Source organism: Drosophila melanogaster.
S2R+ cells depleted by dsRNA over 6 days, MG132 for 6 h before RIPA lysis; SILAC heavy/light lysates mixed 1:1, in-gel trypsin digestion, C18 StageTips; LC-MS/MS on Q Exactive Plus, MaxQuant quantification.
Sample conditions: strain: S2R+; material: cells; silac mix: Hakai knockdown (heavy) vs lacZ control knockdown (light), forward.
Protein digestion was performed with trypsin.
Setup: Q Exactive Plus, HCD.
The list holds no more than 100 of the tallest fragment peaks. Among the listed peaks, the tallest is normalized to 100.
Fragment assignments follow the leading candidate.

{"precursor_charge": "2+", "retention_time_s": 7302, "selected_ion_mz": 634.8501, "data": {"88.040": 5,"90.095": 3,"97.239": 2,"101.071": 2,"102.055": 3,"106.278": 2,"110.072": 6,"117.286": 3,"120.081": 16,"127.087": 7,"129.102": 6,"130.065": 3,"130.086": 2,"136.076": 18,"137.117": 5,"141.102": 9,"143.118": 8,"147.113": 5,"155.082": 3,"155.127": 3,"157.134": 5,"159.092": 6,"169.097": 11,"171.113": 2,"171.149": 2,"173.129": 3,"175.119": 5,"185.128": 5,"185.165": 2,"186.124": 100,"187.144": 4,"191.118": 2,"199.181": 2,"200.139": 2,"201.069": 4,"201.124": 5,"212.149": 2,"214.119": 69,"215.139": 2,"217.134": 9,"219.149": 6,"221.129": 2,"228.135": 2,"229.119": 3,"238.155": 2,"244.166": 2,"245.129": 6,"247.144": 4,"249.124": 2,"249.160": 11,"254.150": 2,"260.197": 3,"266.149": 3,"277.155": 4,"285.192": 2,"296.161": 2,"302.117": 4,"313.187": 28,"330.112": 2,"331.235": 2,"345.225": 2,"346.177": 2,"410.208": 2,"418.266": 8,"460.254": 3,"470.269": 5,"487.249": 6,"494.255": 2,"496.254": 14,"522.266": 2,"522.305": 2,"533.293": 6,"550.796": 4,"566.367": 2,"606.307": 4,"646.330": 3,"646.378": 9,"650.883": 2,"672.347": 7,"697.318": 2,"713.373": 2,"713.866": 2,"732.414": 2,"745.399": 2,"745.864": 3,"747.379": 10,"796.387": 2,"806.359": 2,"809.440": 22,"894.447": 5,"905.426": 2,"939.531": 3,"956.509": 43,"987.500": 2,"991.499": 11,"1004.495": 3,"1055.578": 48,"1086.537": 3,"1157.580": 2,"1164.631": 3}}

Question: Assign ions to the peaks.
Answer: [(147.113, "y1"), (260.197, "y2"), (331.235, "y3"), (418.266, "y4"), (533.293, "y5"), (646.378, "y6"), (809.440, "y7"), (956.509, "y8"), (1055.578, "y9"), (214.119, "b2"), (313.187, "b3"), (460.254, "b4"), (129.102, "y1-18"), (130.086, "y1-17"), (296.161, "b3-17"), (186.124, "a2"), (285.192, "a3"), (157.134, "internal AL-28"), (185.128, "internal AL"), (201.124, "internal LD-28"), (219.149, "internal VF-28"), (229.119, "internal LD"), (247.144, "internal VF"), (410.208, "internal VFY"), (88.040, "D immonium"), (120.081, "F immonium"), (136.076, "Y immonium")]

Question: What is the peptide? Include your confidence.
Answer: NVVFYLDSALK, probability 99%
Likely also present: LYPFTWDAVR [z=2] - y1 175.119, b2 277.155, y3 345.225, y5 646.330, y6 747.379, y7 894.447, y8 991.499